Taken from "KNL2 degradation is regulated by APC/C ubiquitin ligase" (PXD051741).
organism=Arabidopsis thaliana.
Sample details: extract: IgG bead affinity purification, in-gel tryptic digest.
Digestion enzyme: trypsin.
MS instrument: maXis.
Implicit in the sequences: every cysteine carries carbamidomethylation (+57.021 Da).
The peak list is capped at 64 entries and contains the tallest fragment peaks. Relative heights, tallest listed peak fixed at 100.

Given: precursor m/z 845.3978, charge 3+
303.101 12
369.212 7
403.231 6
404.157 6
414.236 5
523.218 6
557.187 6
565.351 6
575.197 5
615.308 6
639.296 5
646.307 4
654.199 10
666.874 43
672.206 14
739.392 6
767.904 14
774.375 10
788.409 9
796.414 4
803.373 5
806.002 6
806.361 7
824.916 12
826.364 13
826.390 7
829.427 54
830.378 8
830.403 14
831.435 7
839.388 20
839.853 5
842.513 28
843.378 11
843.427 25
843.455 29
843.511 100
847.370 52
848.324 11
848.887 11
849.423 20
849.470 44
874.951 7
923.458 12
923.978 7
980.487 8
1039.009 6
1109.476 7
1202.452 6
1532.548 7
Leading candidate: ADDGTDNPDVSDPHQQIPSEIKR (very likely, 90%)
Modified residues: none; Theoretical neutral mass: 2533.1681 Da; Mass error: +1.4 ppm; Intensity explained: 22%; Bond coverage: 6 of 22; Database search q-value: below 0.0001; Protein: DNA replication licensing factor MCM7 (MCM7, P43299); Protein positions: 104-126; Precursor neutral mass: 2533.172 Da; Stretches of unproven order: A1-D6, D9-V10, S11-D12, P13-Q16, I17-R23
Assigned peaks:
666.874 y11²⁺
842.513 y7
839.388 prec-H2O³⁺
767.904 y13²⁺
672.206 b7-NH3
923.458 y16²⁺
980.487 y17²⁺
874.951 y15²⁺
1202.452 b12
557.187 b6-H2O
575.197 b6